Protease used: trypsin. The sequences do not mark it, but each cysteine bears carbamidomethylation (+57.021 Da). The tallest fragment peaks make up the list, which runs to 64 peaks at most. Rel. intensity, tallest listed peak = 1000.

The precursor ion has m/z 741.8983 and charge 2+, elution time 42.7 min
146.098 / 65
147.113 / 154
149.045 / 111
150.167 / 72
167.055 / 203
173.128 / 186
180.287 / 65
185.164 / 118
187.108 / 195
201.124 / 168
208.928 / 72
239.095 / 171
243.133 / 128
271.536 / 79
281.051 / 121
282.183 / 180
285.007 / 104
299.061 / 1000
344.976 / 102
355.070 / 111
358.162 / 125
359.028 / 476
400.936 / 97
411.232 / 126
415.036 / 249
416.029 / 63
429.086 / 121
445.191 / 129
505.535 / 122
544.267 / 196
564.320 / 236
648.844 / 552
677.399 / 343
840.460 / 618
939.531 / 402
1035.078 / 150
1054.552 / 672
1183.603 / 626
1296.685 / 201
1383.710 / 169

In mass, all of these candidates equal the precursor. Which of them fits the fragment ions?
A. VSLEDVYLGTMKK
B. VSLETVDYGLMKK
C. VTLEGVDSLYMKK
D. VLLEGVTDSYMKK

Answer: A (VSLEDVYLGTMKK). For the b and y ions, the match counts are 12 for A, 7 for B, 3 for C and 2 for D.

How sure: 99%
Peak labels: 147.113: y1, 173.128: SL-CO internal, 187.108: b2, 201.124: SL internal, 243.133: LE internal, 282.183: b3-H2O, 358.162: LED internal, 445.191: SLED internal, 544.267: b5, 564.320: y5, 648.844: y11²⁺, 677.399: y6, 840.460: y7, 939.531: y8, 1054.552: y9, 1183.603: y10, 1296.685: y11, 1383.710: y12